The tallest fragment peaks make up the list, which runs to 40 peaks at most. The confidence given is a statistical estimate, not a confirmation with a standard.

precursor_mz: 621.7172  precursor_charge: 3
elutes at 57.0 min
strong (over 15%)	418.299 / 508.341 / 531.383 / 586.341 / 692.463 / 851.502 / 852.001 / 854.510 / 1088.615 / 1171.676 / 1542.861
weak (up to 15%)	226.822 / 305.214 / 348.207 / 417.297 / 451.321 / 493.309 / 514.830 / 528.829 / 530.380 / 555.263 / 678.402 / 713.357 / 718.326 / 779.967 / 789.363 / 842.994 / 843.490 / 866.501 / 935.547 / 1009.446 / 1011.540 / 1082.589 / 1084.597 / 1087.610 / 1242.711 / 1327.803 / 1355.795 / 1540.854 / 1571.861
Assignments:
451.32  y1 +K[+304.2071]
508.34  y2 +G
692.46  y4 +AI
935.55  y7 +GAD
493.31  b7++
528.83  b8++ +A
1171.68  b9 +D
586.34  b9++
1242.71  b10 +A
1355.80  b11 +I
678.40  b11++
1327.80  a11
305.21  tag ion
Proposed peptide: [+304.2071]-RVGPTLGADAIGK[+304.2071]
ID confidence: almost certain, 99%
Modifications: a TMTpro tag on the N-terminus and a TMTpro tag on K13
Monoisotopic mass: 1862.1235 Da
Precursor mass error: +3.4 ppm
Matched intensity: 40%
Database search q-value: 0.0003
From protein: Protein translocase subunit SecD (secD, Q6MKZ2)
Location: 390-402
Protein's organism: Bdellovibrio bacteriovorus
Measured neutral mass: 1862.130 Da
Another precursor seems to contribute: [+304.2071]-LIPAGTGYAYHQDR (3+, m/z 622.67): b2 531.38, y4 555.26, y5 718.33, y6 789.36, y8 1009.45

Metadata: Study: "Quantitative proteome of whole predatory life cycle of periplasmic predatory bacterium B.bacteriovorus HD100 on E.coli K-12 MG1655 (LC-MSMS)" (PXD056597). Biological source: Bdellovibrio bacteriovorus HD100. Experimental condition: strain: HD100 and K-12 MG1655; material: cell pellet; genotype: wild type; medium: Ca/HEPES buffer. The protein sample was treated with trypsin for digestion. Instrument | Orbitrap Fusion Lumos.